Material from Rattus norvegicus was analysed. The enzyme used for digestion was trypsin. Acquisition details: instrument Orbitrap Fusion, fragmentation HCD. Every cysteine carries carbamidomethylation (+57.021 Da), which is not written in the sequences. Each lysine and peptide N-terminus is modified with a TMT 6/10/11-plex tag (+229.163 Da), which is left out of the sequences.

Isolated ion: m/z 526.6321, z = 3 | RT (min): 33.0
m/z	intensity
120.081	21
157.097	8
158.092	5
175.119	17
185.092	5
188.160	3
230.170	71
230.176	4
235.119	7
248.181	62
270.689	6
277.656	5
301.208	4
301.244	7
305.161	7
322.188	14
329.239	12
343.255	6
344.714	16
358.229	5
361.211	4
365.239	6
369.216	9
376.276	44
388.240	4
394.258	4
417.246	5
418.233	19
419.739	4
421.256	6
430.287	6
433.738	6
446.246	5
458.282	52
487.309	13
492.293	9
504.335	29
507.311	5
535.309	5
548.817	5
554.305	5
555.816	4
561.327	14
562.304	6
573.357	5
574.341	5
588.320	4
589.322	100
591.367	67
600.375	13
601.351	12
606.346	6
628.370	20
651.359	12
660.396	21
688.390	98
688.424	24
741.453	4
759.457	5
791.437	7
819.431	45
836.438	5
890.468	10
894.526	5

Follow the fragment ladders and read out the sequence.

The neutral mass of the precursor (m/z 526.6321, 3+) is 1576.874 Da.

Start at 19.018 (water plus a proton) and follow the y series from the C-terminus:
y1 376.276: +357.258 = K(+229.16)
y2 504.335: +128.059 = Q
y3 591.367: +87.032 = S
y4 688.424: +97.057 = P
y5 759.457: +71.033 = A
Delta (MH+ - last y): 818.42 = an unassigned stretch

b ions in order from the N-terminus, measured from a proton (1.007):
b1 329.239: +328.232 = V with the terminal +229.16
b2 458.282: +129.043 = E
b3 589.322: +131.040 = M
b4 688.390: +99.068 = V
b5 819.431: +131.041 = M
b6 890.468: +71.037 = A

Assigned peptide VEMVMAPSQK, theoretical mass 1576.872 Da.

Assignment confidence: 0.99
Peak annotations: {"y1": 376.276, "y2": 504.335, "y3": 591.367, "y4": 688.424, "y4²⁺": 344.714, "y5": 759.457, "b1": 329.239, "b2": 458.282, "b3": 589.322, "b4": 688.390, "b5": 819.431, "b6": 890.468, "y2-NH3": 487.309, "y3-H2O": 573.357, "y3-NH3": 574.341, "y5-H2O": 741.453, "a1": 301.244, "a2": 430.287, "a3": 561.327, "a4": 660.396, "a5": 791.437, "internal PS-CO": 157.097, "internal PS": 185.092, "whole tag": 230.170}
Looks chimeric with: MGPLINAPHLER [z=3] - y1 175.119, y3 417.246, b2 418.233, y4 554.305, b4 628.370, y5 651.359, y7 836.438